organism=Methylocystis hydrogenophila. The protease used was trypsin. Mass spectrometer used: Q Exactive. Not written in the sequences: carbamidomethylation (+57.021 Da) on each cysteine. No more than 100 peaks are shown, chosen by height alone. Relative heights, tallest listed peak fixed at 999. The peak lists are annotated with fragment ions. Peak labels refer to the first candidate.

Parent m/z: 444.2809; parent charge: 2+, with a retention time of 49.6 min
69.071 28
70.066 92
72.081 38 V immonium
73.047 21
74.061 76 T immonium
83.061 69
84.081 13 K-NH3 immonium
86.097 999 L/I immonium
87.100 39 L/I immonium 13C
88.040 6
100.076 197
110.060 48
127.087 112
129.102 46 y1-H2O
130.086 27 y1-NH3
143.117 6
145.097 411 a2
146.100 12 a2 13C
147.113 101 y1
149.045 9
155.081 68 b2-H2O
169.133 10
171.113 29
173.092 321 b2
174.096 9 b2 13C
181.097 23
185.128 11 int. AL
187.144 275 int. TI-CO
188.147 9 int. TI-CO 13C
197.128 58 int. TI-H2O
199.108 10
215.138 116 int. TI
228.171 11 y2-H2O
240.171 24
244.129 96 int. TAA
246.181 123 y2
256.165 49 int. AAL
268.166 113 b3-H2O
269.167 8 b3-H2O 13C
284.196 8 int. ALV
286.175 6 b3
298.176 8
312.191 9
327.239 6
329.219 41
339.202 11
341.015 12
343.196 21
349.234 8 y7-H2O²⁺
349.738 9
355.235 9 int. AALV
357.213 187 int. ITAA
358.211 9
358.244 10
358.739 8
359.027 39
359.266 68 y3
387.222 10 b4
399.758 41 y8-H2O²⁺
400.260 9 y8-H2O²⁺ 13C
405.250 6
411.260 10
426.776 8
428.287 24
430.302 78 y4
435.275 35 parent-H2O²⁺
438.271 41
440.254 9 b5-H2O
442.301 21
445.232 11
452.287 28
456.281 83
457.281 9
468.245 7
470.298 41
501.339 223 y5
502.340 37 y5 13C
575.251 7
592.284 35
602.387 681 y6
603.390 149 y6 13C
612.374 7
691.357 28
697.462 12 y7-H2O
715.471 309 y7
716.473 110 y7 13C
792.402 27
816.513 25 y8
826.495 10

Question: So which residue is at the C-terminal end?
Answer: K, lysine.

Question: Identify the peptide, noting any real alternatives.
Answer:
- ATITAALVK, probability 0.99

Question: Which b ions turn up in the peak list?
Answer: b2, b3 and b4.

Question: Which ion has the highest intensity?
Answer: It is L/I immonium at m/z 86.097: the immonium ion of leucine or isoleucine.